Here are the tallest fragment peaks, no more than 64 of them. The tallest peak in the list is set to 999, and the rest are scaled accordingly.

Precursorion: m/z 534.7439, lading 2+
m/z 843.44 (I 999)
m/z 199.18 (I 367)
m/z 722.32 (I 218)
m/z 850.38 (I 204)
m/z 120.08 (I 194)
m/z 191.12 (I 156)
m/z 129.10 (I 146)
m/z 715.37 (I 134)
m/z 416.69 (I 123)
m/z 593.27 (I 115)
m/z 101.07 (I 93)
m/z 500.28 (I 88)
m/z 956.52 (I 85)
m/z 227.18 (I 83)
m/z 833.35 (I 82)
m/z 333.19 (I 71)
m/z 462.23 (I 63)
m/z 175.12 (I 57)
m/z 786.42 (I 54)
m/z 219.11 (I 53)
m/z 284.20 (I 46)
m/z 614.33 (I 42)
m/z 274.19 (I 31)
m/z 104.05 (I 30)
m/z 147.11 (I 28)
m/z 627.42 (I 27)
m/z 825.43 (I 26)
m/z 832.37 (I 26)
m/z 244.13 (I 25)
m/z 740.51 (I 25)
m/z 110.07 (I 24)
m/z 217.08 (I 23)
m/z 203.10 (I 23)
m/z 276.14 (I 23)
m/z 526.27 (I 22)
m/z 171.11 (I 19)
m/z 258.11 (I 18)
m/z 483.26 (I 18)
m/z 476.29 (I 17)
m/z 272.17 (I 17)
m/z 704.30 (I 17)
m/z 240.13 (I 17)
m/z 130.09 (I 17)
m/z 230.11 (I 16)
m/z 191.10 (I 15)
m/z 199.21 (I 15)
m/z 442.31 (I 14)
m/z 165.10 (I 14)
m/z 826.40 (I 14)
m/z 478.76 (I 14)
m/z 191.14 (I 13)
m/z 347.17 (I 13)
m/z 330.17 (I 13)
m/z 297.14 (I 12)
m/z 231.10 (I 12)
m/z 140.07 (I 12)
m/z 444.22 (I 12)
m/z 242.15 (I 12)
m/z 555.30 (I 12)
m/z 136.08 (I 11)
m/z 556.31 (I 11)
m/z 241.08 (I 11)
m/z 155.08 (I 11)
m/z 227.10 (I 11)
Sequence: AFQEMEGTR
Confidence: secure, 99%
Mods: none; Formula: C44H69N13O16S; Intensity explained: 37%; Bonds covered: 6 of 8; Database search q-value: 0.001; Protein: 3-isopropylmalate dehydratase large subunit (leuC, A0A1M6ISZ5); Residues: 44-52; Neutral mass: 1067.473 Da
Fragment ions: 101.07: immonium Q, 104.05: immonium M, 120.08: immonium F, 175.12: y1, 191.12: a2, 219.11: b2, 297.14: y5++, 333.19: y3, 347.17: b3, 416.69: y7-H2O++, 444.22: y4-H2O, 462.23: y4, 593.27: y5, 704.30: y6-H2O, 722.32: y6, 832.37: y7-H2O, 833.35: y7-NH3, 850.38: y7

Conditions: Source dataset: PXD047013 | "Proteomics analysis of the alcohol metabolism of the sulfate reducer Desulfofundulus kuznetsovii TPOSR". The biological source of the sample is Desulfofundulus sp. TPOSR. Conditions of this sample: strain: TPOSR (DSM 110707); genome: GCF_011393055.1; material: cells; treatment: methanol (20 mM) as electron donor; time: mid-exponential phase. Proteolysis was carried out with trypsin. For these measurements the instrument was Orbitrap Exploris 480 and fragmentation was done by HCD.